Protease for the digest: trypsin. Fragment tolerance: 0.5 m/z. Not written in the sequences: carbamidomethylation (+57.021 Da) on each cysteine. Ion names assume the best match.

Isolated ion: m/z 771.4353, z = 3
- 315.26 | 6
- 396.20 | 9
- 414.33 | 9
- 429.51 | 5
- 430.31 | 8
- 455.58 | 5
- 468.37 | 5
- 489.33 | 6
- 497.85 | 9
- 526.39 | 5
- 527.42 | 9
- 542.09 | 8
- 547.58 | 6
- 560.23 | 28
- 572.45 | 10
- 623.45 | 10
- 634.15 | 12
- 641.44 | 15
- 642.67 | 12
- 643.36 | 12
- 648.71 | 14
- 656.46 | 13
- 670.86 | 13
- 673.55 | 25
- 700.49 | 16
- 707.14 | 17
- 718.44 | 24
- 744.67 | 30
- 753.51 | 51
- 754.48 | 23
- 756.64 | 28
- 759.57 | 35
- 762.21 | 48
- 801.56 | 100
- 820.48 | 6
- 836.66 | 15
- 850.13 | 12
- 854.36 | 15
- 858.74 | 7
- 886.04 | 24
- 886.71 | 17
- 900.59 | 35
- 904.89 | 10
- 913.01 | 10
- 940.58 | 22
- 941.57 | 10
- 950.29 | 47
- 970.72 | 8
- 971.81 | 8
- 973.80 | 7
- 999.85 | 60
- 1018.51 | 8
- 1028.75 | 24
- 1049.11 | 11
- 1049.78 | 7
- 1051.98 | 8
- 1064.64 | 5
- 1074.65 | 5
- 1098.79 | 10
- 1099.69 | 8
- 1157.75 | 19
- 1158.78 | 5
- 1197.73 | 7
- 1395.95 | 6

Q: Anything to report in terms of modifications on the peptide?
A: No modifications to list.

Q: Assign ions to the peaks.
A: 315.26 [b(3)], 414.33 [b(4)], 429.51 [y(12)^3+], 489.33 [y(4)], 623.45 [b(6)-H2O], 634.15 [b(12)-H2O^2+ or y(18)^3+], 641.44 [b(6)], 643.36 [y(12)^2+ or b(12)^2+], 656.46 [y(6)-NH3], 673.55 [y(6)], 707.14 [b(13)^2+], 744.67 [y(7)], 753.51 [b(7)-NH3], 754.48 [b(7)-NH3 iso1], 756.64 [b(14)^2+], 801.56 [y(8)], 820.48 [b(16)^2+], 836.66 [y(16)^2+], 886.04 [y(17)^2+], 900.59 [y(9)], 913.01 [b(18)^2+], 940.58 [b(9)], 941.57 [b(9) iso1], 950.29 [y(18)^2+], 999.85 [y(19)^2+], 1028.75 [y(10)], 1049.11 [y(20)^2+], 1157.75 [y(11)], 1158.78 [y(11) iso1]

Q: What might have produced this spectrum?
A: {"NTVVKVEGISKEQVGALASNIR": 0.99}